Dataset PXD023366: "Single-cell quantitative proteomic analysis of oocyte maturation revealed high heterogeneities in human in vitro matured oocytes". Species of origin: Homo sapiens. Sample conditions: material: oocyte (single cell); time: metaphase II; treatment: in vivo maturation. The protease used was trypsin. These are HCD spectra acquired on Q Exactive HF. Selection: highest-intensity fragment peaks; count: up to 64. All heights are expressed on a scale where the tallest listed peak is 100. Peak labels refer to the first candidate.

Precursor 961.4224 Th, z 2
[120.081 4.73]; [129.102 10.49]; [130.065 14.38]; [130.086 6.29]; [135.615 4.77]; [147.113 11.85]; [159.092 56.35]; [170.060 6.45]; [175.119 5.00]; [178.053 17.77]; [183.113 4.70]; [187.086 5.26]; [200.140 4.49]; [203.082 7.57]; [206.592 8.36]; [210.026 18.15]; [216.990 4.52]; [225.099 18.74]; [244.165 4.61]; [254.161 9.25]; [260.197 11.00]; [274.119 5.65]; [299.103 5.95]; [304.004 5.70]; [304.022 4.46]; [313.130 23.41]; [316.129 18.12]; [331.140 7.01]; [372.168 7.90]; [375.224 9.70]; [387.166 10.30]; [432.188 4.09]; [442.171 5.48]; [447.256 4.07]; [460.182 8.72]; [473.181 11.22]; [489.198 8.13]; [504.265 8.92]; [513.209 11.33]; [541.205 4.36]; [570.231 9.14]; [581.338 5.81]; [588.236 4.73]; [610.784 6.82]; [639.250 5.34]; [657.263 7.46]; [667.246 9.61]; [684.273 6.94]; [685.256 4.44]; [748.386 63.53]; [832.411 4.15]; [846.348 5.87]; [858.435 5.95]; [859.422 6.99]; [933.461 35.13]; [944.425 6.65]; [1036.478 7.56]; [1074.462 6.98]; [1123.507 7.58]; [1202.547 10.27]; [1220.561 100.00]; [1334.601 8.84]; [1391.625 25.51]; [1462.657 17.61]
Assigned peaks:
| m/z | ion |
|---|---|
| 147.113 | y1 +K |
| 260.197 | y2 +L |
| 375.224 | y3 +D |
| 504.265 | y4 +E |
| 748.386 | y6 +PF |
| 1036.478 | y8 +C[Carbamidomethyl]Q |
| 1123.507 | y9 +S |
| 1220.561 | y10 +P |
| 610.784 | y10^2 |
| 1334.601 | y11 +N |
| 1391.625 | y12 +G |
| 1462.657 | y13 +A |
| 331.140 | b3 +GSW |
| 460.182 | b4 +E |
| 588.236 | b6 +AG |
| 129.102 | y1-H2O |
| 130.086 | y1-NH3 |
| 858.435 | y7-H2O |
| 859.422 | y7-NH3 |
| 1202.547 | y10-H2O |
| 313.130 | b3-H2O |
| 442.171 | b4-H2O |
| 513.209 | b5-H2O |
| 570.231 | b6-H2O |
| 684.273 | b7-H2O |
| 685.256 | b7-NH3 |
| 432.188 | a4 |
| 274.119 | internal SW |
| 316.129 | internal WE |
| 387.166 | internal WEA |
| 473.181 | internal PSC[Carbamidomethyl]Q |
| 489.198 | internal PFED |
| 120.081 | imm. F |
| 159.092 | imm. W |
Proposed sequence: GSWEAGNPSC[Carbamidomethyl]QPFEDLK
Assignment confidence: 99%
Chemical formula: C83H120N22O29S; Monoisotopic mass: 1920.8312 Da; Matched intensity: 67%; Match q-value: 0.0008; From protein: NACHT, LRR and PYD domains-containing protein 14 (NLRP14, Q86W24); Protein positions: 496-512; Species: Homo sapiens; Residues whose order the peaks leave open: G1-W3, C10-Q11, P12-F13